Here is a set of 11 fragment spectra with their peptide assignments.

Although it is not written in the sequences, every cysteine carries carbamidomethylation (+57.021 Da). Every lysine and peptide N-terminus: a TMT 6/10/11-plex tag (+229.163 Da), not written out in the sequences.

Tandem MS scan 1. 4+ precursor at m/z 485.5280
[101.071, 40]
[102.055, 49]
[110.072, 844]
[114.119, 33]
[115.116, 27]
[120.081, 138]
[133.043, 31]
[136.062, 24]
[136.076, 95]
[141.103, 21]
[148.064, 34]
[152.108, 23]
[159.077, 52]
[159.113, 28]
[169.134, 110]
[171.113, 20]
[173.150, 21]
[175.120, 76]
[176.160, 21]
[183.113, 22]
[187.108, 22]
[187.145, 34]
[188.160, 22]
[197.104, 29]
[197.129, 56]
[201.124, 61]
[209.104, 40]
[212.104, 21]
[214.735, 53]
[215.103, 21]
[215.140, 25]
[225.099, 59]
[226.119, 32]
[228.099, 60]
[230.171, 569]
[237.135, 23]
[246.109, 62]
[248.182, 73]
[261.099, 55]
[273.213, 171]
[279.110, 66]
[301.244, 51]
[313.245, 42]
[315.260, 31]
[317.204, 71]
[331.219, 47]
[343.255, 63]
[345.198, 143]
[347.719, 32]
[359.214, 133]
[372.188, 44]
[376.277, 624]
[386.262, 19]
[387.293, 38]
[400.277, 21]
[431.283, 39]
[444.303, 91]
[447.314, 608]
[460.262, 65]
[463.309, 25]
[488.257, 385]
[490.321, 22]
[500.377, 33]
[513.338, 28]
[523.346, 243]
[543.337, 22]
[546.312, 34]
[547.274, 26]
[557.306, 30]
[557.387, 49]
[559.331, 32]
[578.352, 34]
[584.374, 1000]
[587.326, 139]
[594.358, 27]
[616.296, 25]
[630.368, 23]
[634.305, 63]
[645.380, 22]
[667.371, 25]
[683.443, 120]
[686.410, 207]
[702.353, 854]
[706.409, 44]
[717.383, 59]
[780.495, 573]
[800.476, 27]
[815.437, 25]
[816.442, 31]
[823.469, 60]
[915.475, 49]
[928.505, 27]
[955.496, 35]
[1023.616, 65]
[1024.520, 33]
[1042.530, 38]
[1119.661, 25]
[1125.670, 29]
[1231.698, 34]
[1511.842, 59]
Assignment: EEVDLTGSVPVHAK - 0.99
Monoisotopic mass: 1938.0828 Da
Cleavages seen: 11 of 13
Assigned peaks: y3 (584.374), b4 (702.353), H immonium (110.072), y1 (376.277), y2 (447.314), y5 (780.495), cleaved tag (230.171), b2 (488.257), b3 (587.326), b1 (359.214), y4 (683.443), VP-CO internal (169.134), a2 (460.262), y8 (1023.616), TGS internal (246.109), TGS-H2O internal (228.099), VP internal (197.129), TG internal (159.077), E immonium (102.055), a1 (331.219), HA internal (209.104), b8-H2O (1042.530), b7-H2O (955.496), LT-CO internal (187.145), a3 (559.331), SV-CO internal (159.113), LT internal (215.140), b5 (815.437), VH internal (237.135), SV internal (187.108), VD internal (215.103)

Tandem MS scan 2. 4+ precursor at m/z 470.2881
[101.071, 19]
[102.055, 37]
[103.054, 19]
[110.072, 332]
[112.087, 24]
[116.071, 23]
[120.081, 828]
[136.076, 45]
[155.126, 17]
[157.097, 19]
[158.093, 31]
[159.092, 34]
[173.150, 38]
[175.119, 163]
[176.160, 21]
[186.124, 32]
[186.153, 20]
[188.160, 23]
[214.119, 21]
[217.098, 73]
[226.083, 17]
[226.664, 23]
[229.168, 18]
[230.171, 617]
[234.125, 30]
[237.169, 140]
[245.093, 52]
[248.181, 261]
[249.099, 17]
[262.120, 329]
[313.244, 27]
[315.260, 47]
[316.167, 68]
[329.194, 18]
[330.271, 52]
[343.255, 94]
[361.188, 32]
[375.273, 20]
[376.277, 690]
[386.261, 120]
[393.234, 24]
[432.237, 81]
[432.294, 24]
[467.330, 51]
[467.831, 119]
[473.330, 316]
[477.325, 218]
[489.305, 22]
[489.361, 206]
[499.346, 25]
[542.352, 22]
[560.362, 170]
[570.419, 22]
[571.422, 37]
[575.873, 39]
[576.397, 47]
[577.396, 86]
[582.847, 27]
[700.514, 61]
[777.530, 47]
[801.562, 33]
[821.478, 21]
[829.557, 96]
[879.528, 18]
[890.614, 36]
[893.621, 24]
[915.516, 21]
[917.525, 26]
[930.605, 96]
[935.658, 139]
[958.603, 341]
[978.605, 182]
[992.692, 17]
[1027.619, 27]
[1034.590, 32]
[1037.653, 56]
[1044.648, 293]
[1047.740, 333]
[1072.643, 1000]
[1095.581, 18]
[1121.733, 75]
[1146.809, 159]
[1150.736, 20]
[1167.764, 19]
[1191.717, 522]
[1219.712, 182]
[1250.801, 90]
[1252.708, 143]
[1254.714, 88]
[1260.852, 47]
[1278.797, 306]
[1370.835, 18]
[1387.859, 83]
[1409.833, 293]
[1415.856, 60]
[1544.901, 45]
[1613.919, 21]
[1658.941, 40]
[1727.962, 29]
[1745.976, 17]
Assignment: IKEENFVSPK - 0.99
Monoisotopic mass: 1877.1231 Da
Cleavages seen: 9 of 9
Assigned peaks: b5 (1072.643), F immonium (120.081), y1 (376.277), cleaved tag (230.171), a6 (1191.717), b4 (958.603), y2 (473.330), a5 (1044.648), b6 (1219.712), y3 (560.362), y2 2+ (237.169), b3 (829.557), a4 (930.605), b1 (343.255), b2 (700.514), a1 (315.260), E immonium (102.055), a3 (801.562), NFV internal (361.188), y3-H2O (542.352)

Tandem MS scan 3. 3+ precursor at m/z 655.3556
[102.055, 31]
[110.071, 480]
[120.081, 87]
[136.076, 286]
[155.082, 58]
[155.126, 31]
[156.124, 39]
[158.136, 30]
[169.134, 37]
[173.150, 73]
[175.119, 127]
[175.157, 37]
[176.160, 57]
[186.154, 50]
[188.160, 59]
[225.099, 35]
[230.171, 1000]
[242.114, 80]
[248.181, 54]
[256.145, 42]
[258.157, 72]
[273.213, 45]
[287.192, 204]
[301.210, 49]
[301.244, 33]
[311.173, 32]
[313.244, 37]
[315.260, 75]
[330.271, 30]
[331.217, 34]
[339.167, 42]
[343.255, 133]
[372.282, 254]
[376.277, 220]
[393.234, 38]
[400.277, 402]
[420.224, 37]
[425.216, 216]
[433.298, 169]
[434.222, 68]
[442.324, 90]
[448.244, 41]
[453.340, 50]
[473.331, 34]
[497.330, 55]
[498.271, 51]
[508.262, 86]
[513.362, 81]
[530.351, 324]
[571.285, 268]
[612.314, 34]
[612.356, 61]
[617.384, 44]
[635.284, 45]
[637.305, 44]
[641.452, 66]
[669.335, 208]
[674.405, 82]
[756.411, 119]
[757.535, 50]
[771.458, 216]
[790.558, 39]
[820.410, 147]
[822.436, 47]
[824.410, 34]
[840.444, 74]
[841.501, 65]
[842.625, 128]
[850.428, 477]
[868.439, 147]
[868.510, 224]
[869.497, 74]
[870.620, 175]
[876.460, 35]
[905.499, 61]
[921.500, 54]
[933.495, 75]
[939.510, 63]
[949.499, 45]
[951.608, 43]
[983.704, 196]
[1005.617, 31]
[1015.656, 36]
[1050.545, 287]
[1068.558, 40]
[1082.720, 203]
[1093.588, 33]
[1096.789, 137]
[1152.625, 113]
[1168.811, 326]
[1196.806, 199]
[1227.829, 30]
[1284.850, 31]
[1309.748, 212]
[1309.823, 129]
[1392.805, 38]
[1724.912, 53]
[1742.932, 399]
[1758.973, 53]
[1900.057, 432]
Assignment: AM[Oxidation]LDSGIYPPGSPGK - 0.99
Monoisotopic mass: 1963.0490 Da
Cleavages seen: 11 of 14
Assigned peaks: cleaved tag (230.171), y3 (530.351), Y immonium (136.076), y7 (868.510), y1 (376.277), y6 (771.458), y2 (433.298), b6 (820.410), b6-CH4SO (756.411), y5 (674.405), b7 (933.495), b7-CH4SO (869.497), a7 (905.499), b4-CH4SO (612.356), b3-CH4SO (497.330), b1 (301.210), a1 (273.213), y4 (617.384), b2 (448.244)

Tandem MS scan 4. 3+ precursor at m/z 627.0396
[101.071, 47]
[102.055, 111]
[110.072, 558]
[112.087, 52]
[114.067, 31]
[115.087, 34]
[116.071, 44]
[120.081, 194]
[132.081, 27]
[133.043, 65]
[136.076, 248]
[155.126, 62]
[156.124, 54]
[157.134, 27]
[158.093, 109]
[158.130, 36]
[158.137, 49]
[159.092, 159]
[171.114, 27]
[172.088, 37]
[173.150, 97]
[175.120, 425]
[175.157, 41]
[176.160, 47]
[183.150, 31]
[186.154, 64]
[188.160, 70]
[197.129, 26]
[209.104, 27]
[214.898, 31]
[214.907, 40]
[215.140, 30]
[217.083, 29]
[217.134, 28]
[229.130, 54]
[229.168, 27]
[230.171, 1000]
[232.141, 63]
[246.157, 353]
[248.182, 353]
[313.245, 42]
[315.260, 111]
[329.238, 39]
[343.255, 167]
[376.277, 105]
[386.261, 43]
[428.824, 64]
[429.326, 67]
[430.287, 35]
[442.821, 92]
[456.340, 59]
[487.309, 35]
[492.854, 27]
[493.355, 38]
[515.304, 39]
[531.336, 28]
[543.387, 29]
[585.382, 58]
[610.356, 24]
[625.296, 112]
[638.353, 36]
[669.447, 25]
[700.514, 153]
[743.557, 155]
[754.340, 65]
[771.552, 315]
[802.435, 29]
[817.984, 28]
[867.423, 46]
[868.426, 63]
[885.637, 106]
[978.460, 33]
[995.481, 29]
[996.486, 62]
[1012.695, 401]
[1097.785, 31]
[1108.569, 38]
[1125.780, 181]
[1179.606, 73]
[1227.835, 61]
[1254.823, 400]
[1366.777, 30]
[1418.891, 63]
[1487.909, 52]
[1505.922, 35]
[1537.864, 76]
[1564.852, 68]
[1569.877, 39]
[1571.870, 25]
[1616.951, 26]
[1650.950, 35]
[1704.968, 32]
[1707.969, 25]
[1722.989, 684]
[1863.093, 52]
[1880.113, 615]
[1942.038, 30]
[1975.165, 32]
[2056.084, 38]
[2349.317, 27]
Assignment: IKAIQLEYSEAR - 0.99
Monoisotopic mass: 1878.0980 Da
Cleavages seen: 9 of 11
Assigned peaks: cleaved tag (230.171), y1 (175.120), b5 (1012.695), b7 (1254.823), y2 (246.157), b3 (771.552), Y immonium (136.076), b6 (1125.780), b1 (343.255), a3 (743.557), b2 (700.514), y5 (625.296), a1 (315.260), E immonium (102.055), y1-NH3 (158.093), b4 2+ (442.821), y10 (1179.606), y6 (754.340), y2-NH3 (229.130), R-NH3 immonium (112.087), Q immonium (101.071), y7 (867.423), y9 (1108.569), y8-NH3 (978.460), a6 (1097.785), y8 (995.481)

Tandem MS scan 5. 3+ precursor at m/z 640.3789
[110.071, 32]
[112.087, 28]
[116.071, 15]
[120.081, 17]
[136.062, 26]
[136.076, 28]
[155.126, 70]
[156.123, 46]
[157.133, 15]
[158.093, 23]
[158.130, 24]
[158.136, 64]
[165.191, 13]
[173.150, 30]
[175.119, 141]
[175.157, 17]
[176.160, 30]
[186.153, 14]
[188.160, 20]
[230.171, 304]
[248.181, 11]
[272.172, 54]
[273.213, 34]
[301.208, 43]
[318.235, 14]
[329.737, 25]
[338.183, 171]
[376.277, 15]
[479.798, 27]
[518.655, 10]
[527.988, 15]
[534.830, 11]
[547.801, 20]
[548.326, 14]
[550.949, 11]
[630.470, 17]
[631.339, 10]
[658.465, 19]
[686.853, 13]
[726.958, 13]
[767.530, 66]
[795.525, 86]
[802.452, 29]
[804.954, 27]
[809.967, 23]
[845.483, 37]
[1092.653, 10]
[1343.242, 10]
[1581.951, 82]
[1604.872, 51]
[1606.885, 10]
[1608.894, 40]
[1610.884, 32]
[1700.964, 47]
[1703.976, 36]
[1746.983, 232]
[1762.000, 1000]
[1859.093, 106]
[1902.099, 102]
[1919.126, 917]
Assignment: AKHYHKEYR - 0.99
Monoisotopic mass: 1918.1146 Da
Cleavages seen: 8 of 8
Assigned peaks: precursor (1919.126), cleaved tag (230.171), y2 (338.183), y1 (175.119), b3 (795.525), b7 (1581.951), a3 (767.530), b1 (301.208), a1 (273.213), H immonium (110.071), Y immonium (136.076), R-NH3 immonium (112.087), b4 2+ (479.798), b2 2+ (329.737), y1-NH3 (158.093), y8 2+ (809.967), b2 (658.465), a2 (630.470), b5 2+ (548.326), b6 2+ (726.958), y7 2+ (631.339)

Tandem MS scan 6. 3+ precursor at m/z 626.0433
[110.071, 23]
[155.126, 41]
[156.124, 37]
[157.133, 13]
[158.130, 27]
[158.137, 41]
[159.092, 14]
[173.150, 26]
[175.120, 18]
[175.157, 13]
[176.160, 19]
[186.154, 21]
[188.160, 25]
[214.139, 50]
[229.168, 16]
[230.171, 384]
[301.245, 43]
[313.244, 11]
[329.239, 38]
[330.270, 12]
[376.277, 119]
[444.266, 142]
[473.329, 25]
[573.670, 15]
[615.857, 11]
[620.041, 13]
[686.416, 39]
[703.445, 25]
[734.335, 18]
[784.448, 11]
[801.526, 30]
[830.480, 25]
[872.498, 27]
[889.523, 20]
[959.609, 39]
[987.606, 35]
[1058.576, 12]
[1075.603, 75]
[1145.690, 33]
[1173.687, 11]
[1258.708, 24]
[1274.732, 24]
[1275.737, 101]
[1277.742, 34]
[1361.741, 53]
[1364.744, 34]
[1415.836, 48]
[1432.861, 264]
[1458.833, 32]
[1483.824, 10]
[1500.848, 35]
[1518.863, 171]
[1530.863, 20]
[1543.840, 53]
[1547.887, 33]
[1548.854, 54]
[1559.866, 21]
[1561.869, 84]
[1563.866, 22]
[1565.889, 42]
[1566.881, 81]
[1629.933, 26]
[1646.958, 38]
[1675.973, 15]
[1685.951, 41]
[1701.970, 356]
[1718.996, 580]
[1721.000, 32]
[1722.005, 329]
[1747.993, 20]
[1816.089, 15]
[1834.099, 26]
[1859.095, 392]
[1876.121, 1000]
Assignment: VDKWWGNRK - 0.99
Monoisotopic mass: 1875.1088 Da
Cleavages seen: 7 of 8
Assigned peaks: precursor (1876.121), cleaved tag (230.171), y7 (1432.861), b2 (444.266), y1 (376.277), y6 (1075.603), y7-NH3 (1415.836), a1 (301.245), y4-NH3 (686.416), a4 (959.609), b1 (329.239), b4 (987.606), b8 (1500.848), y8 (1547.887), a5 (1145.690), b3 (801.526), y5-NH3 (872.498), y4 (703.445), y5 (889.523), y8-NH3 (1530.863), W immonium (159.092), precursor-H2O 3+ (620.041), y6-NH3 (1058.576), b5 (1173.687), b6 2+ (615.857), b8-NH3 (1483.824)

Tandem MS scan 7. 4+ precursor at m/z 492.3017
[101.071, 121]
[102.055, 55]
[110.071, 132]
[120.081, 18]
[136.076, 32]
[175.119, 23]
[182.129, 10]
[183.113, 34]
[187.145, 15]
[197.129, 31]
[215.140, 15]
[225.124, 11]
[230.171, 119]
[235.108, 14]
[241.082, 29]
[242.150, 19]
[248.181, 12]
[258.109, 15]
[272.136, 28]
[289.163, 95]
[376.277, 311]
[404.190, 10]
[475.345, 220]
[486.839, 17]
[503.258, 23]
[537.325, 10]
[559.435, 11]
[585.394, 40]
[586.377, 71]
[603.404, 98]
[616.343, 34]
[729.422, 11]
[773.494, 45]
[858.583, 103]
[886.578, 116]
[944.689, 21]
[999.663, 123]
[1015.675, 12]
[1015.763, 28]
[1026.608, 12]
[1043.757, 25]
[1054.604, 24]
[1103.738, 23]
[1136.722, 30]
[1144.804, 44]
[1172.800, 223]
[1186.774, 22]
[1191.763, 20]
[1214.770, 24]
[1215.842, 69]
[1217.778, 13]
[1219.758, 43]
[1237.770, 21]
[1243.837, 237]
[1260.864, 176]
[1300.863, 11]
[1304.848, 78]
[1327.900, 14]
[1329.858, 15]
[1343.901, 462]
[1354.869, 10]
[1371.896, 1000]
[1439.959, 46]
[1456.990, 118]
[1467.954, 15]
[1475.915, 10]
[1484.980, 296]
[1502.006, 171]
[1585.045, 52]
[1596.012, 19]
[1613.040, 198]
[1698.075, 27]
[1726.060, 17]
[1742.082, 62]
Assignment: KEGIIHTLIVDNR - 0.90
Monoisotopic mass: 1965.1777 Da
Cleavages seen: 10 of 12
Assigned peaks: H immonium (110.071), b5 (999.663), cleaved tag (230.171), b4 (886.578), a4 (858.583), y2 (289.163), E immonium (102.055), b3 (773.494), b7-H2O (1219.758), y5 (616.343), b6 (1136.722), y2-NH3 (272.136), y1 (175.119), y4 (503.258), b7 (1237.770), a1 (559.435), y6 (729.422), y3 (404.190)

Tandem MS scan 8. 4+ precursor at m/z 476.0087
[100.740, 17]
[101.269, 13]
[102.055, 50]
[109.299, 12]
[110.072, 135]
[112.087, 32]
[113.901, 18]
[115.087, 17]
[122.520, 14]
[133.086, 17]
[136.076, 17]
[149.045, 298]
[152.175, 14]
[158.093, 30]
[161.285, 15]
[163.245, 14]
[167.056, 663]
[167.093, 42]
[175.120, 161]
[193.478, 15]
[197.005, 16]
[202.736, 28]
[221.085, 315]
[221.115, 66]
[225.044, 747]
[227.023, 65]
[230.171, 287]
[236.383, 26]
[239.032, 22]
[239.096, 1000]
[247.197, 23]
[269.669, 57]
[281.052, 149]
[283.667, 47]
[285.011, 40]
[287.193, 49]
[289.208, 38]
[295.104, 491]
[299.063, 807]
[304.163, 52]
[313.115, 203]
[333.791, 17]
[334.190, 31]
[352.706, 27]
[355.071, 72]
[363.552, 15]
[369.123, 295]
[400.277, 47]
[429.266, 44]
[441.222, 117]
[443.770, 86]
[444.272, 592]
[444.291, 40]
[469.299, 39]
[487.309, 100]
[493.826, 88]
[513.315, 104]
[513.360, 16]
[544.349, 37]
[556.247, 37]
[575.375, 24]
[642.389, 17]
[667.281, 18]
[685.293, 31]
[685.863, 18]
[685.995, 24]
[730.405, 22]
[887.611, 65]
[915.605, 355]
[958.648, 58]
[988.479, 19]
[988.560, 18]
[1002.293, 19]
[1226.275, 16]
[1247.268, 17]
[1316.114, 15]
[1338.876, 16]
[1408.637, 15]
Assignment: GLSAKATEEDHER - 0.99
Monoisotopic mass: 1900.0056 Da
Cleavages seen: 11 of 12
Assigned peaks: b5 (915.605), cleaved tag (230.171), y1 (175.120), H immonium (110.072), y3 (441.222), b3 (487.309), b6 2+ (493.826), y3 2+ (221.115), a5 (887.611), y2 (304.163), E immonium (102.055), b1 (287.193), b2 (400.277), b3-H2O (469.299), y4 (556.247), b7 2+ (544.349), R-NH3 immonium (112.087), y5 (685.293), y1-NH3 (158.093), y5-H2O (667.281)

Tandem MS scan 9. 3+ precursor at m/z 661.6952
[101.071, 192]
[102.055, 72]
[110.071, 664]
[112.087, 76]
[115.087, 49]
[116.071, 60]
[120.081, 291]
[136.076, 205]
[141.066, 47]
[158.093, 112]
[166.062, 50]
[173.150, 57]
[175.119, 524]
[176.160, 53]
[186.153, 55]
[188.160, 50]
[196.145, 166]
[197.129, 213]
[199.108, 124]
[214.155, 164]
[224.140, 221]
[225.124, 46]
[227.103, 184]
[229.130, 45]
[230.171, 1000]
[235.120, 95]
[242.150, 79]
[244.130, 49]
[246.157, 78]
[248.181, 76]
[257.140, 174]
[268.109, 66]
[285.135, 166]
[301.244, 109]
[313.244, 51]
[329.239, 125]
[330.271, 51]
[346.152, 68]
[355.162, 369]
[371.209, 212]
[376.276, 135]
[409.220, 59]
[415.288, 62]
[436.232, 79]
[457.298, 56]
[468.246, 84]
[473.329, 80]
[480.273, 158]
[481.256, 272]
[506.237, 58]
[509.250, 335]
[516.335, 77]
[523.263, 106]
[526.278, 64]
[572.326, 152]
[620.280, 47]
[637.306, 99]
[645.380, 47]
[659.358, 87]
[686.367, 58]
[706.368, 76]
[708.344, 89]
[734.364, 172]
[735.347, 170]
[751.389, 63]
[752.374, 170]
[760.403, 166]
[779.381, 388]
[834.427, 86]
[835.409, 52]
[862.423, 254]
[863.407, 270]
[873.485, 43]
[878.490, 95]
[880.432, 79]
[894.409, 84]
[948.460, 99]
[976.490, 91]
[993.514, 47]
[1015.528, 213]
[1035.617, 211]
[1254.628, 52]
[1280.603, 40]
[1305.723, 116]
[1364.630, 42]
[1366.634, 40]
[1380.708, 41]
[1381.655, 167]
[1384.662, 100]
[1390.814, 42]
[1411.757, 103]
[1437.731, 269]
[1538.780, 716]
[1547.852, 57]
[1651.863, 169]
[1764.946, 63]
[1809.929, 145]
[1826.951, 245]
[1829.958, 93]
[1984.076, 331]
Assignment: VQDNFDKIEFNR - 0.99
Monoisotopic mass: 1982.0627 Da
Cleavages seen: 8 of 11
Assigned peaks: cleaved tag (230.171), y1 (175.119), F immonium (120.081), y6 (1035.617), Q immonium (101.071), b3 (572.326), b1 (329.239), b7 (1305.723), y1-NH3 (158.093), a1 (301.244), y9 (1411.757), b6 (948.460), y3 (436.232), R-NH3 immonium (112.087), E immonium (102.055), b4 (686.367), b9 (1547.852), b2 (457.298)

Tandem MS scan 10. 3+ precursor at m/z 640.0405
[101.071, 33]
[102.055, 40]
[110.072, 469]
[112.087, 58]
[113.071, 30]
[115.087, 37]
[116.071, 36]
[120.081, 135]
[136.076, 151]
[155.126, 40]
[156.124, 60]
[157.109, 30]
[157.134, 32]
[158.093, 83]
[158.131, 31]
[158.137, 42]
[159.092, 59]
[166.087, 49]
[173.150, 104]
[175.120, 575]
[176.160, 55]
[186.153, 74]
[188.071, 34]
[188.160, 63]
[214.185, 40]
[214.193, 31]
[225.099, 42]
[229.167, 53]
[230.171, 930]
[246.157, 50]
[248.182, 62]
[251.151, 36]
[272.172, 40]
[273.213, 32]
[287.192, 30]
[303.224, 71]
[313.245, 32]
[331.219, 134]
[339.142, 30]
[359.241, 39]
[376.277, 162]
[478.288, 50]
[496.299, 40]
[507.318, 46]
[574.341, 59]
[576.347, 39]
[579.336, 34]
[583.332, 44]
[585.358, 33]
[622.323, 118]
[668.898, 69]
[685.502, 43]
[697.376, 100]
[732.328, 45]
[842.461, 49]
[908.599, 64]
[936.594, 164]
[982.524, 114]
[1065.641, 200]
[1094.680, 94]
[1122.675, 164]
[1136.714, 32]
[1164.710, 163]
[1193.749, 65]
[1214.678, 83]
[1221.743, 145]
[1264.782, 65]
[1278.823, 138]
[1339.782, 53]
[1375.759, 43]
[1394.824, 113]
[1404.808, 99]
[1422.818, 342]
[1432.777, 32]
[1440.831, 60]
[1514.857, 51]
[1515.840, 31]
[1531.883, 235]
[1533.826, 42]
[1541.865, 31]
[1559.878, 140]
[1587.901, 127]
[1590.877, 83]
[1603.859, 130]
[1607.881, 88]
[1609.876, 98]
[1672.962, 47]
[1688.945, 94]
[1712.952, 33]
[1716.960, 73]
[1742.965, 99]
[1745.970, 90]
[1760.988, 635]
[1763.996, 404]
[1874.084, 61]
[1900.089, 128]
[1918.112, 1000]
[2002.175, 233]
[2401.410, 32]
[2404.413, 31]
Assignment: TFTKWVNSHLAR - 0.99
Monoisotopic mass: 1917.0990 Da
Cleavages seen: 11 of 11
Assigned peaks: precursor (1918.112), cleaved tag (230.171), y1 (175.120), H immonium (110.072), b8 (1422.818), a9 (1531.883), b5 (1122.675), b4 (936.594), b6 (1221.743), b9 (1559.878), F immonium (120.081), b1 (331.219), y11 (1587.901), y8 (982.524), a8 (1394.824), y6 (697.376), b8-H2O (1404.808), a5 (1094.680), y1-NH3 (158.093), a1 (303.224), a6 (1193.749), a4 (908.599), y10 (1440.831), W immonium (159.092), R-NH3 immonium (112.087), y9 (1339.782), b2 (478.288), y2 (246.157), b10 (1672.962), y5 (583.332), y4 (496.299), y3 (359.241), b3 (579.336), b9-H2O (1541.865), NSH internal (339.142), y1-H2O (157.109)

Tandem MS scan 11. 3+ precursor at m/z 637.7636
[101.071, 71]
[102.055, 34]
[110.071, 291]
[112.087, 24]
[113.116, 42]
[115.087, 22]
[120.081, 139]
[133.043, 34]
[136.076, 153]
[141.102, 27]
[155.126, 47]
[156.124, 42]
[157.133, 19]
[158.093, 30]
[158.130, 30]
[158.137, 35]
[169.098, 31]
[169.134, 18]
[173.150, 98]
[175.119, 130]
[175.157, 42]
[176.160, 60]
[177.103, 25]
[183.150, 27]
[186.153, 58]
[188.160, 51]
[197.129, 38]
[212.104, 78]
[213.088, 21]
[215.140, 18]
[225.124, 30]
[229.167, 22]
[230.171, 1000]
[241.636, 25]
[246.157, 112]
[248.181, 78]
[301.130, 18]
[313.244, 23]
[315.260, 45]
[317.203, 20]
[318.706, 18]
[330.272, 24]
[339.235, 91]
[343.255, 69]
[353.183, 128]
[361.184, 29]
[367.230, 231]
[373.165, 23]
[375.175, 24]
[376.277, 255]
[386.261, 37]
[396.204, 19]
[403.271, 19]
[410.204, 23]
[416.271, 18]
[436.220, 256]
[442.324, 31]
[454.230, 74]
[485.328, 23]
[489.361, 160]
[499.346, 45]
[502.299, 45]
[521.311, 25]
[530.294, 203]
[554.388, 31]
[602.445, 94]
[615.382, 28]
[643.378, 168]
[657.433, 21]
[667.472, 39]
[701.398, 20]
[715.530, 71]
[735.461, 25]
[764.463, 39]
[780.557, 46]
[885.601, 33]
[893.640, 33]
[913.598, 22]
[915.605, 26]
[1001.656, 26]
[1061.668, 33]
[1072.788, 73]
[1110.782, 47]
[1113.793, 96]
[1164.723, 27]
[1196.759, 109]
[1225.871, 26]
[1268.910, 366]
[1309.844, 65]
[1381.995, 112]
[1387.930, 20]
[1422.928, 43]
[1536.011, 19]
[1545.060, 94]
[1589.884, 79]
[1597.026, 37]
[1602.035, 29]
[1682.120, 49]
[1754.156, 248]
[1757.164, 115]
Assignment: HYLPVKIILK - 0.99
Monoisotopic mass: 1910.2690 Da
Cleavages seen: 8 of 9
Assigned peaks: cleaved tag (230.171), y7 (1268.910), H immonium (110.071), y1 (376.277), b1 (367.230), b2 (530.294), b3 (643.378), y2 (489.361), Y immonium (136.076), y8 (1381.995), b6 (1196.759), y3 (602.445), y9 (1545.060), a1 (339.235), y5 (1072.788), y4 (715.530), b7 (1309.844), PVKII internal (780.557), a2 (502.299), b8 (1422.928), LPVK internal (667.472), PVKIIL internal (893.640), PVK internal (554.388), a3 (615.382), b9 (1536.011)

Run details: Organism(s): Homo sapiens. Human iPSC-derived alveolar epithelial type 2 cells (iAEC2s) engineered with a doxycycline-inducible oncogenic KRAS G12D cassette were used to model the earliest events of lung adenocarcinoma initiation. Dox-exposed and vehicle-exposed cells were compared by TMT-labelled deep proteomics and phosphoproteomics; all eight samples were pooled in one TMT set, so every run holds both conditions. Enzymatic digestion was performed using trypsin. What were the spectra measured on? Q Exactive HF-X. These are deconvoluted peaks, so an ion of higher charge, the precursor included, can appear at its 1+ m/z.